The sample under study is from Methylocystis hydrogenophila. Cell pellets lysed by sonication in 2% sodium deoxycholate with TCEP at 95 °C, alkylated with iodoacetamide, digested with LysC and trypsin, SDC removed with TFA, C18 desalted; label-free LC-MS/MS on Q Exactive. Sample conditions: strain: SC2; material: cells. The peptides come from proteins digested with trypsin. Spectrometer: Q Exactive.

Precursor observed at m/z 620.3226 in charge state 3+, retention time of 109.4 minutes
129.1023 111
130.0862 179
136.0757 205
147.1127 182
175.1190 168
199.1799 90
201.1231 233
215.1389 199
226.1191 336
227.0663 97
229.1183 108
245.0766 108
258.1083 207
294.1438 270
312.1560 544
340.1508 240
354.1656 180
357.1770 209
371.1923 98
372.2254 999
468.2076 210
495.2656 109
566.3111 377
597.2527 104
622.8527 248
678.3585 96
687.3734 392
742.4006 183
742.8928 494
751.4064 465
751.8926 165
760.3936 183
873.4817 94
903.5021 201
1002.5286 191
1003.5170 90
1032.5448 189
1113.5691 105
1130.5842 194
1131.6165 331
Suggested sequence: EDLQEIVEFLRDPQK
Assignment confidence: 99%
Other candidates: n/a
Molecular formula: C82H131N21O28
Monoisotopic mass: 1857.9472 Da
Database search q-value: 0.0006
Marked peaks:
129.1023 111 y1-H2O
130.0862 179 y1-NH3
136.0757 205 ?
147.1127 182 y1
175.1190 168 ?
199.1799 90 ?
201.1231 233 internal DL-CO
215.1389 199 ?
226.1191 336 internal PQ
227.0663 97 b2-H2O
229.1183 108 internal DL
245.0766 108 b2
258.1083 207 internal QE
294.1438 270 ?
312.1560 544 ?
340.1508 240 b3-H2O
354.1656 180 ?
357.1770 209 internal DLQ
371.1923 98 internal LQE
372.2254 999 y3
468.2076 210 b4-H2O
495.2656 109 ?
566.3111 377 y9++
597.2527 104 b5-H2O
622.8527 248 y10++
678.3585 96 ?
687.3734 392 y11++
742.4006 183 y12-H2O++
742.8928 494 y12-NH3++
751.4064 465 y12++
751.8926 165 ?
760.3936 183 ?
873.4817 94 ?
903.5021 201 y7
1002.5286 191 ?
1003.5170 90 ?
1032.5448 189 y8
1113.5691 105 ?
1130.5842 194 ?
1131.6165 331 y9